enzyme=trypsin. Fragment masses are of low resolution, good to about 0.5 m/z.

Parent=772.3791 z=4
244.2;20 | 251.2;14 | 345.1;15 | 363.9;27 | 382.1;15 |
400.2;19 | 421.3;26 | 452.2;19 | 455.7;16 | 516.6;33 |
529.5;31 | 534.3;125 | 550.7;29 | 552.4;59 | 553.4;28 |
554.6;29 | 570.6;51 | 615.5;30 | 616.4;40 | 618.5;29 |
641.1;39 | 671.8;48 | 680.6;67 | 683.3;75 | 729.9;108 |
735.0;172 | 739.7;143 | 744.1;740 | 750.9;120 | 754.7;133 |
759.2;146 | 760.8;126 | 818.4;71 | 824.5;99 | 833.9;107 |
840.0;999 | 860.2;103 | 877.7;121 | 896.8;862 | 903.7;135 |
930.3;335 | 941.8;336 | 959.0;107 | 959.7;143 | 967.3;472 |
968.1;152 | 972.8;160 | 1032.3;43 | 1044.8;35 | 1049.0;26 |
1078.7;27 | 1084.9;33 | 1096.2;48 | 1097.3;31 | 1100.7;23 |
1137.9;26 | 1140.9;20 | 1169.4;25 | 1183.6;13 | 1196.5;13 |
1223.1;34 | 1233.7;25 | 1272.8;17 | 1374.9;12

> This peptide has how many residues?
Residues: 29.

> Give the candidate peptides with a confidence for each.
GGPSTGLPTKQEQSDLMQMIYGTHGDIPK (0.99)

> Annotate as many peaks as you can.
y22^3+	840.0
y24^3+	896.8
y17^2+	967.3
y25^3+	930.3
y16^2+	903.7
y23^3+	877.7
y22-H2O^3+	833.9
y15^2+	860.2
y8	824.5
y12^2+	680.6
b7-H2O	552.4
y19^2+	1096.2
y18^2+	1032.3
y11^2+	616.4
y10^2+	550.7
b7-H2O isotope	553.4
y10	1100.7
y2	244.2
b5	400.2

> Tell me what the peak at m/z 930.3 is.
That peak, m/z 930.3, is y25^3+: the last 25 residues (TGLPTKQEQSDLMQMIYGTHGDIPK), charge 3+.